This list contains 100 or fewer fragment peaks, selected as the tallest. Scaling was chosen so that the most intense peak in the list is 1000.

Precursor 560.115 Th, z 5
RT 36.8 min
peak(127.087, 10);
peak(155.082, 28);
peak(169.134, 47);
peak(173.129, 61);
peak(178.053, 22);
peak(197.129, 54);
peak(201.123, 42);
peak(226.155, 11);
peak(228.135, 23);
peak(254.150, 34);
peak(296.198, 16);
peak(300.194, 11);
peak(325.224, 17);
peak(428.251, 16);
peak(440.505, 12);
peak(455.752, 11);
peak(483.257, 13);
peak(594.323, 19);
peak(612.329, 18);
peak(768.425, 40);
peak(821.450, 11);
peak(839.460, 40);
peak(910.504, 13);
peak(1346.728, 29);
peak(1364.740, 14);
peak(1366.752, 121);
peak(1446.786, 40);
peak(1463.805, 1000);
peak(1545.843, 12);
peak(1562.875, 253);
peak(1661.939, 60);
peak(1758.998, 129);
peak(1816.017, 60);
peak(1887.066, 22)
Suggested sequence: INQELIQAKKLLQDISEARC[+57.0215]KGLQ
Confidence: uncertain
Labelled peaks:
228.135: b2
428.251: y4-NH3
821.450: b7-H2O
839.460: b7
910.504: b8
1887.066: y16

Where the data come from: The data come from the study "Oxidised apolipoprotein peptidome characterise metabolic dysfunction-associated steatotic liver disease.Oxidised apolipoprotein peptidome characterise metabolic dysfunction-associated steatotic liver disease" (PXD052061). Biological source: Homo sapiens. Recorded for this sample: material: serum. Proteolytic digestion was not part of the sample preparation. Instrument | Q Exactive.